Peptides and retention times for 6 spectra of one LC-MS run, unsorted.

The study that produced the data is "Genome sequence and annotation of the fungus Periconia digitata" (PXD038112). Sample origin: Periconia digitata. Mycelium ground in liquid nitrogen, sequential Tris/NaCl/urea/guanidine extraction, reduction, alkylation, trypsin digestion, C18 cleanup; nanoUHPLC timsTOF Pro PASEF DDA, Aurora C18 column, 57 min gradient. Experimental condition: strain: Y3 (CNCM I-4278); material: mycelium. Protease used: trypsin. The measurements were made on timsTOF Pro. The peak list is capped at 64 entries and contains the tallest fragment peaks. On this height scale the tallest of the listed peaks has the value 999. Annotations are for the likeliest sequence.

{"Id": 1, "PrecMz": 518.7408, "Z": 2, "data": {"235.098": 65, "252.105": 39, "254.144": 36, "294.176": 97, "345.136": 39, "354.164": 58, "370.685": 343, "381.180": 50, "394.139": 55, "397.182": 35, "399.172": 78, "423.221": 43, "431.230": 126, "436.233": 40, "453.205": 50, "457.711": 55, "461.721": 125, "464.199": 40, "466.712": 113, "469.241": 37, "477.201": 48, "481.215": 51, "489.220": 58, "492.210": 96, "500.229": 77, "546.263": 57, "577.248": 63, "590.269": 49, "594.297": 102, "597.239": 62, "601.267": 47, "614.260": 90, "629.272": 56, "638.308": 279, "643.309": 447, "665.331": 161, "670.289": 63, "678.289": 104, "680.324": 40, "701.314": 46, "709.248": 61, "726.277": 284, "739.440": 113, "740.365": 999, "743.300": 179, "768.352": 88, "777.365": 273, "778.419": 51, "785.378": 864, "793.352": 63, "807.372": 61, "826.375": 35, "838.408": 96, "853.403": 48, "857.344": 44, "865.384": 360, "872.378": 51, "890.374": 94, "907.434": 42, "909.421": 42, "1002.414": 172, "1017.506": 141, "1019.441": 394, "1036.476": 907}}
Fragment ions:
294.18  y2+ +FK
423.22  y3+ +E
638.31  y5+ +TN
785.38  y6+ +F
461.72  y7++ +H
252.11  b2+ +NH
399.17  b3+ +F
500.23  b4+ +T
614.26  b5+ +N
743.30  b6+ +E
890.37  b7+ +F
768.35  y6-NH3+
453.21  y7-NH3++
597.24  b5-NH3+
726.28  b6-NH3+
872.38  b7-H2O+
1036.48  p+
345.14  internal TNE
Top candidate: NHFTNEFK (99%)
RT (min): 10.0

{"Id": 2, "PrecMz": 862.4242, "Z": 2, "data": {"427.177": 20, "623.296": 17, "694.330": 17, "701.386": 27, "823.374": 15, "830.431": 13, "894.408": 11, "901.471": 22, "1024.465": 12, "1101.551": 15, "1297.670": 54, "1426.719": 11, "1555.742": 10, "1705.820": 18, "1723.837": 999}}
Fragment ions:
701.39  y6+
830.43  y7+ +E
901.47  y8+ +A
1101.55  y10+ +AE
1297.67  y12+ +PV
1426.72  y13+ +E
1555.74  y14+ +E
427.18  b4+
623.30  b6+ +PV
694.33  b7+ +A
823.37  b8+ +E
894.41  b9+ +A
1723.84  p+
Top candidate: PAEEPVAEAEPQTLSR (99%)
RT (min): 19.9

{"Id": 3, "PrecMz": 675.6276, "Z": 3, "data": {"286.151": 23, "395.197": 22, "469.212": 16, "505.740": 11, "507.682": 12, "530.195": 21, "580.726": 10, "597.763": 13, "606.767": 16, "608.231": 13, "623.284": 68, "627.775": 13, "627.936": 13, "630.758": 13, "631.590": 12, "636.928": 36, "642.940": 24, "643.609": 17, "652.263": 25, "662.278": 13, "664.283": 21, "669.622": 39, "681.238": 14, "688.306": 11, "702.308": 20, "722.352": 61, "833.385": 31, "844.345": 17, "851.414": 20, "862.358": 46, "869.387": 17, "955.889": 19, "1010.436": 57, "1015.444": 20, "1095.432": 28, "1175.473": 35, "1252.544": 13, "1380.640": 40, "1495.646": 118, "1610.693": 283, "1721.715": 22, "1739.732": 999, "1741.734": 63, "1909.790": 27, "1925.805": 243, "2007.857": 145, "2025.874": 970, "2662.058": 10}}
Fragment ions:
395.20  y3+ +GYR
623.28  y5+ +NN
722.35  y6+ +V
1010.44  y8+ +C[Carbamidomethyl]Q
1252.54  y10+ +NQ
1380.64  y11+ +K
1495.65  y12+ +D
1610.69  y13+ +D
1739.73  y14+ +E
1925.81  y15+ +W
286.15  b2+ +VW
1015.44  b8+
1175.47  b9+ +C[Carbamidomethyl]
652.26  b10++ +Q
844.35  b14++
833.39  y7-NH3+
1721.72  y14-H2O+
869.39  b7-H2O+
669.62  p-H2O+++
Top candidate: VWEDDKNQC[Carbamidomethyl]QVNNGYR (99%)
RT (min): 12.3

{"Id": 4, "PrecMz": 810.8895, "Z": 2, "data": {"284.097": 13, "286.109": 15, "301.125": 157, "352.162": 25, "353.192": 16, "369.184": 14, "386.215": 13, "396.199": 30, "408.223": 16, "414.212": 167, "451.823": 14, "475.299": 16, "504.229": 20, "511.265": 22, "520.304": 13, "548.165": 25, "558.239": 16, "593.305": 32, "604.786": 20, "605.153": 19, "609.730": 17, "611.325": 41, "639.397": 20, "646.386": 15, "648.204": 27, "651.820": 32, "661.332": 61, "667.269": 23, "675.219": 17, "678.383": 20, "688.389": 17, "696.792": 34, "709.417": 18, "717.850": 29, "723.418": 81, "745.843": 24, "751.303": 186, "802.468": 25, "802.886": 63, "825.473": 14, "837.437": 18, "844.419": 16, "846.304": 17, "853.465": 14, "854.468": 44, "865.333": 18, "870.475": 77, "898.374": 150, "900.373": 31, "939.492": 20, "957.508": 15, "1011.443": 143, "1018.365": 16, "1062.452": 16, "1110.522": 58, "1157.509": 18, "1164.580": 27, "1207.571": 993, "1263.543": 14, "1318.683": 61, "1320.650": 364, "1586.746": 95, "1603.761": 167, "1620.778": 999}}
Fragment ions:
504.23  y4+
751.30  y6+ +SC[Carbamidomethyl]
898.37  y7+ +F
1011.44  y8+ +I
1110.52  y9+ +V
1207.57  y10+ +P
1320.65  y11+ +L
717.85  y12++ +N
301.13  b2+ +WN
414.21  b3+ +L
511.27  b4+ +P
723.42  b6+ +VI
870.48  b7+ +F
957.51  b8+ +S
651.82  y11-H2O++
284.10  b2-NH3+
396.20  b3-H2O+
593.31  b5-NH3+
853.47  b7-NH3+
939.49  b8-H2O+
386.22  a3+
1620.78  p+
Top candidate: WNLPVIFSC[Carbamidomethyl]ENNK (99%)
RT (min): 37.3

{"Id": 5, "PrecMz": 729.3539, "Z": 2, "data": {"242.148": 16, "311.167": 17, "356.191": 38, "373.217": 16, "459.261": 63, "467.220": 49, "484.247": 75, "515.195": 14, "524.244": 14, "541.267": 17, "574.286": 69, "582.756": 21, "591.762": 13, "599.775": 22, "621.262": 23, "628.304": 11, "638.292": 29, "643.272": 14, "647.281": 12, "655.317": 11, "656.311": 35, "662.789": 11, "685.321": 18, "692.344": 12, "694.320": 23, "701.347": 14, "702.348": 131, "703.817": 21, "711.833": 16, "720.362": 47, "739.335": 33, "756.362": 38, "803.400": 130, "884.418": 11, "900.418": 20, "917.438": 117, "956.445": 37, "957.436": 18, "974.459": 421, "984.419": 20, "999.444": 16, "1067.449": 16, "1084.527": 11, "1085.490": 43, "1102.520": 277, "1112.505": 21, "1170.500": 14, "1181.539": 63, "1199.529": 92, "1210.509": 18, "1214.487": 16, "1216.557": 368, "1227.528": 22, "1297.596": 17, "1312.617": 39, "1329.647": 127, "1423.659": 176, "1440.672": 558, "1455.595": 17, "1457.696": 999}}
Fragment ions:
459.26  y4+
574.29  y5+ +N[Deamidated]
702.35  y6+ +Q
803.40  y7+ +T
917.44  y8+ +N
974.46  y9+ +G
1102.52  y10+ +Q
1216.56  y11+ +N
1329.65  y12+ +I
242.15  b3+ +GAI
356.19  b4+ +N
484.25  b5+ +Q
541.27  b6+ +G
655.32  b7+ +N
756.36  b8+ +T
884.42  b9+ +Q
999.44  b10+ +N[Deamidated]
1170.50  b12+ +GN
685.32  y6-NH3+
900.42  y8-NH3+
956.45  y9-H2O+
957.44  y9-NH3+
1084.53  y10-H2O+
1085.49  y10-NH3+
1199.53  y11-NH3+
599.78  y11-H2O++
1312.62  y12-NH3+
656.31  y12-H2O++
467.22  b5-NH3+
524.24  b6-NH3+
638.29  b7-NH3+
739.34  b8-NH3+
720.36  p-H2O++
1457.70  p+
Top candidate: GAINQGNTQN[Deamidated]GNIR (99%)
RT (min): 10.2

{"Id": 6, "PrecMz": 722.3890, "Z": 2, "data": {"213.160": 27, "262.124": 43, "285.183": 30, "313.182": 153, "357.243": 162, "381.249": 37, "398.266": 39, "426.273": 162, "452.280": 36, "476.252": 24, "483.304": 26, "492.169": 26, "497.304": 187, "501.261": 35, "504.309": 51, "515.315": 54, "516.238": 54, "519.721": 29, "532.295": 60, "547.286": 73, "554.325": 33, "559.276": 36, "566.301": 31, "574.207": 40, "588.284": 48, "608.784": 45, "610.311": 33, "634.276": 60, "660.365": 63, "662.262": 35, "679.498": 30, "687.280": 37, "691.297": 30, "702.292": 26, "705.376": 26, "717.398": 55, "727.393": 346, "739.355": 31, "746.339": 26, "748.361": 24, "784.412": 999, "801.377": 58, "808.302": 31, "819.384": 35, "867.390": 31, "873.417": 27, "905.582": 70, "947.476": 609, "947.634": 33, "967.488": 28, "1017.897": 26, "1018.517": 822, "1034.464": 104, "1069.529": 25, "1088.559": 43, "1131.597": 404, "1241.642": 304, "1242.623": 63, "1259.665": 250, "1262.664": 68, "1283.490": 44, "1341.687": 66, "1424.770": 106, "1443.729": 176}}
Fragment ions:
357.24  y3+ +PIK
515.32  y5+ +SA
727.39  y7+ +PD
784.41  y8+ +G
947.48  y9+ +Y
1018.52  y10+ +A
1131.60  y11+ +L
566.30  y11++
1259.67  y12+ +Q
313.18  b3+ +ALQ
426.27  b4+ +L
497.30  b5+ +A
660.37  b6+ +Y
717.40  b7+ +G
1241.64  y12-H2O+
1242.62  y12-NH3+
1069.53  b11-H2O+
Top candidate: ALQLAYGPDSAPIK (99%)
RT (min): 28.9